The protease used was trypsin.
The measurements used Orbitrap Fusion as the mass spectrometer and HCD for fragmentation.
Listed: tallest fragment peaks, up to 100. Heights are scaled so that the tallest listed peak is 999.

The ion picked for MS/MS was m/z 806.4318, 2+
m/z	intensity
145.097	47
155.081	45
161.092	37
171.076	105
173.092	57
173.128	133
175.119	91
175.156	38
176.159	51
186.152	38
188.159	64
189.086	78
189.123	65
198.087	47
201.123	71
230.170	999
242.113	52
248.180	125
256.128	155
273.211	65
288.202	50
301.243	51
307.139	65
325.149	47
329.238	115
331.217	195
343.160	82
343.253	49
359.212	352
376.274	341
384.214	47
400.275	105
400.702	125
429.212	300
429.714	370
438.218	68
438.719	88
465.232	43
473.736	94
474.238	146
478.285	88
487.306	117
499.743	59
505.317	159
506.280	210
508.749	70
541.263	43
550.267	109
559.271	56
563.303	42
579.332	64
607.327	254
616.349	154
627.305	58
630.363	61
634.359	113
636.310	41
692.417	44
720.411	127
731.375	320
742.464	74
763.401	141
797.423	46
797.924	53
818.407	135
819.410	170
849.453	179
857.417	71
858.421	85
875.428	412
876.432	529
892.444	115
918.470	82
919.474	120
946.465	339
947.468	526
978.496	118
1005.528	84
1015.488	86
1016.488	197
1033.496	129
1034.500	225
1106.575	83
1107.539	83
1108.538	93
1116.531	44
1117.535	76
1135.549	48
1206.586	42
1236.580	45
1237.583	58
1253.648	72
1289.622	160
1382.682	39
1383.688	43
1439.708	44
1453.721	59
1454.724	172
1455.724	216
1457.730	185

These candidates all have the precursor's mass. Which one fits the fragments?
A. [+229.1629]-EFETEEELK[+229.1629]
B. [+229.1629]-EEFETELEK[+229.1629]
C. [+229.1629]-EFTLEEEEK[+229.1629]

Select C ([+229.1629]-EFTLEEEEK[+229.1629]). b and y ions matched: 6 for A, 6 for B and 16 for C.

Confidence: very high, 99%
Annotated peaks: 376.27 (y1+), 505.32 (y2+), 634.36 (y3+), 763.40 (y4+), 892.44 (y5+), 1005.53 (y6+), 1106.58 (y7+), 1253.65 (y8+), 359.21 (b1+), 506.28 (b2+), 607.33 (b3+), 720.41 (b4+), 849.45 (b5+), 978.50 (b6+), 1107.54 (b7+), 1236.58 (b8+), 487.31 (y2-H2O+), 616.35 (y3-H2O+), 331.22 (a1+), 478.29 (a2+), 579.33 (a3+), 692.42 (a4+), 797.42 (precursor-H2O++), 230.17 (intact tag), 797.92 (precursor-H2O++ isotope), 1108.54 (b7+ isotope), 1237.58 (b8+ isotope)